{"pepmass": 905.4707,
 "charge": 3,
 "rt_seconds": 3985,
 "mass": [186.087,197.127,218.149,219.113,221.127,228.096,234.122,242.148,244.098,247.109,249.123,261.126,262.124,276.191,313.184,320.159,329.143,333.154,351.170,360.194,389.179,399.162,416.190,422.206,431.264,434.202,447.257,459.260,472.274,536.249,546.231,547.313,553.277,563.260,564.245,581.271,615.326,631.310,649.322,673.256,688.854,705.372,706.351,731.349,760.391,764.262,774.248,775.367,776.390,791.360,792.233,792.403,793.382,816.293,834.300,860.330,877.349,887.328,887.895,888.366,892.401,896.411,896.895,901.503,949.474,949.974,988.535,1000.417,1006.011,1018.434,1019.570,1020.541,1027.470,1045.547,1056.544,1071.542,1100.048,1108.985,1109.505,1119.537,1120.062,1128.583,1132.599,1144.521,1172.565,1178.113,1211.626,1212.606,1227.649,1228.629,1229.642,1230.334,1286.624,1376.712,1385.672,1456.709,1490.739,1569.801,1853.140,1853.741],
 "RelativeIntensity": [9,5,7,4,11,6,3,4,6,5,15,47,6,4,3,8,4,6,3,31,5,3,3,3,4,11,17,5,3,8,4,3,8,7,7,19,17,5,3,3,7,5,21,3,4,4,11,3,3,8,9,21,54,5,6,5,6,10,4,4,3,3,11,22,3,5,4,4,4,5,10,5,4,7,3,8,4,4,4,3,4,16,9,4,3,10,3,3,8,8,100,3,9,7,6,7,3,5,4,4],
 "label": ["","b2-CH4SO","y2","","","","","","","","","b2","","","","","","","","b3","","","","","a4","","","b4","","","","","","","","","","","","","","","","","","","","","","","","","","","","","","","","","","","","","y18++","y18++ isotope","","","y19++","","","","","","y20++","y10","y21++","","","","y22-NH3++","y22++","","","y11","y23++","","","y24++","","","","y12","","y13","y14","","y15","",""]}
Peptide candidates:
  IM(ox)VVGSTINDVLAVNTPKDAAQQDAK | strong
Mods: oxidation on M2; Calculated monoisotopic mass: 2713.3956 Da; Bonds covered: 14 of 25; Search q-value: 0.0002; Protein match: Ubiquitin domain-containing protein UBFD1 (UBFD1, O14562); Neutral mass: 2713.390 Da

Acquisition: Organism of origin: Homo sapiens. Experimental condition: strain: HEK293; material: cell lysate; extract: GFP-Trap affinity pull-down. Digestion: trypsin. MS instrument: Q Exactive HF-X | fragmentation: HCD.